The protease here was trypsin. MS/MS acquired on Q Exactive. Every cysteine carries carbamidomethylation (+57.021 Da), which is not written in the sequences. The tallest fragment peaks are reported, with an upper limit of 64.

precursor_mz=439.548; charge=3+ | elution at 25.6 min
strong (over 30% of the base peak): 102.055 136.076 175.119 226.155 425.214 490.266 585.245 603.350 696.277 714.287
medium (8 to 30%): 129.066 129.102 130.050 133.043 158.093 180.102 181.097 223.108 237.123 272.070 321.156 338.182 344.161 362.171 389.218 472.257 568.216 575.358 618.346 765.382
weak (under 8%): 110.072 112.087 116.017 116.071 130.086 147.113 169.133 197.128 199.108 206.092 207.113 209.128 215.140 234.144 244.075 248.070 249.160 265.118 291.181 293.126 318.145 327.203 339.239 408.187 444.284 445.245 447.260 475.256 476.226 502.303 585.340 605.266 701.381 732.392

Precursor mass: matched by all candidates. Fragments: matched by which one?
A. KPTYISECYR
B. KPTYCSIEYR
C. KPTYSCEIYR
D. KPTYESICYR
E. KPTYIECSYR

Result: E, KPTYIECSYR.

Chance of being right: 99%
Ions assigned: imm E at 102.055; imm R-NH3 at 112.087; imm C(cam) at 133.043; imm Y at 136.076; y1-NH3 at 158.093; y1 at 175.119; internal PT-H2O at 181.097; internal PT at 199.108; b2-NH3 at 209.128; b2 at 226.155; b4-NH3(2+) at 237.123; internal CS at 248.070; internal TY at 265.118; y4(2+) at 293.126; y2-NH3 at 321.156; b3 at 327.203; y2 at 338.182; internal PTY-H2O at 344.161; internal PTY at 362.171; y3-NH3 at 408.187; y3 at 425.214; b4-H2O at 472.257; internal PTYI at 475.256; b4 at 490.266; y4-NH3 at 568.216; a5 at 575.358; y4 at 585.245; b5-H2O at 585.340; b5 at 603.350; y5-H2O at 696.277; y5 at 714.287; b6 at 732.392